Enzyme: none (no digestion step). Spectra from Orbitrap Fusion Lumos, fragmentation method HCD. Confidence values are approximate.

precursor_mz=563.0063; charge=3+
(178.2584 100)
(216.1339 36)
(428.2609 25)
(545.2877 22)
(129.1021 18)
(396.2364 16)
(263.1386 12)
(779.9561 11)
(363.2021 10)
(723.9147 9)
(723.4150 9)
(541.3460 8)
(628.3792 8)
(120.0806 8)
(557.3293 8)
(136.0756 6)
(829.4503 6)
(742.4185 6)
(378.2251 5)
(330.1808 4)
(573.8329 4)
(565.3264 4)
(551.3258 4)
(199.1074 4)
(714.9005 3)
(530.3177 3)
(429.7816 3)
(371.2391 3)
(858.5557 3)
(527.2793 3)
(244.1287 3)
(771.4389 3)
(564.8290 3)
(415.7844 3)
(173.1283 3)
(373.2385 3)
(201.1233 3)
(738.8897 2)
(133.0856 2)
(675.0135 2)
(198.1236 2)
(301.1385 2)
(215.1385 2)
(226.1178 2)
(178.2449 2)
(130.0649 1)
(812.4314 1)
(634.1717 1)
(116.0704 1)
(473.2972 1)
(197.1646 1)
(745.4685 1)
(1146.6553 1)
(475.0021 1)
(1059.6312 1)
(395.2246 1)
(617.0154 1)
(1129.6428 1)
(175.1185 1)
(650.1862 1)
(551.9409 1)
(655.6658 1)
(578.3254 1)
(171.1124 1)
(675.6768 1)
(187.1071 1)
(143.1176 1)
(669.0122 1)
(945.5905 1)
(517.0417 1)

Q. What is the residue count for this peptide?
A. Peptide length = 15 residues.

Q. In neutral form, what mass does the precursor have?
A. Result 1685.997 Da; calc: (m/z − 1.00728) × 3.

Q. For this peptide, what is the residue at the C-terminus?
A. Arginine (R).

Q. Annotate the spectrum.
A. {"y_1 +R": 175.1185, "y_3 +PV": 371.2391, "y_4 +G": 428.2609, "y_5 +I": 541.3460, "y_6 +S": 628.3792, "y_7 +N": 742.4185, "y_8 +S": 829.4503, "y_13^2": 723.4150, "y_14^2 +I": 779.9561, "b_6": 745.4685, "b_6^2": 373.2385, "b_7 +L": 858.5557, "b_7^2": 429.7816, "b_8 +S": 945.5905, "b_8^2": 473.2972, "b_9 +N": 1059.6312, "b_9^2": 530.3177, "b_10 +S": 1146.6553, "b_10^2": 573.8329, "y_7-17^2": 363.2021, "y_8-17": 812.4314, "y_13-17^2": 714.9005, "y_14-17^2": 771.4389, "b_10-17": 1129.6428, "b_10-18^2": 564.8290, "b_10-17^2": 565.3264, "precursor-17^3": 557.3293, "Y immonium": 136.0756, "y_13^2 13C": 723.9147}

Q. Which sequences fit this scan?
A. KILRYALSNSIGPVR [confident, 99%]

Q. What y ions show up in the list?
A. y1, y3, y4, y5, y6, y7, y8, y13 and y14.

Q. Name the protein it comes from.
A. Nidogen-1 (NID1, P14543), residues 647 to 661.